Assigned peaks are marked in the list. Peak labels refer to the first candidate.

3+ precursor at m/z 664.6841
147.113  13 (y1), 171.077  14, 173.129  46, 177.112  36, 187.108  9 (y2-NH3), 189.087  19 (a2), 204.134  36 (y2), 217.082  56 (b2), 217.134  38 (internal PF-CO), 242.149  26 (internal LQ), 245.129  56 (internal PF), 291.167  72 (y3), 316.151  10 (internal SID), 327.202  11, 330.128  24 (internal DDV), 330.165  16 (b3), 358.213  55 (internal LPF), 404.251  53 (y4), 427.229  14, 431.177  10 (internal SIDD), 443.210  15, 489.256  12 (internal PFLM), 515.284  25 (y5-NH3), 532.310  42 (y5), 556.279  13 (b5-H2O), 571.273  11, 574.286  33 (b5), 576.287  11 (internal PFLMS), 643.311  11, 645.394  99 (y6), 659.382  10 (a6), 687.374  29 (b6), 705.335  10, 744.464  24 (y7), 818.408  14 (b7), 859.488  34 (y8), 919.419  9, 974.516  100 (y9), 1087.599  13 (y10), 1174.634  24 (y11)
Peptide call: TDLPFLMSIDDVLQISGK (confident)
Calculated monoisotopic mass: 1991.0285 Da
Precursor error: +1.0 ppm
Backbone bonds with an ion: 15 of 17
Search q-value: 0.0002
Protein: Elongation factor Tu (PF3D7_1330600, Q8IE20)
Order not shown by the fragments: T1-D2, P4-F5

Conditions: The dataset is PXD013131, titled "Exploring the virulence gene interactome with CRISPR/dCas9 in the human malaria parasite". The sample was prepared from Plasmodium falciparum 3D7. The study identifies proteins associated with var virulence gene regulatory elements in Plasmodium falciparum by targeting a tagged, catalytically inactive Cas9 to var promoters or introns, cross-linking, and immunoprecipitating chromatin for label-free proteomics. A non-targeted dCas9 strain served as background control, with replicate immunoprecipitations per strain. The peptides result from digestion with trypsin. Acquired on Q Exactive HF-X with HCD.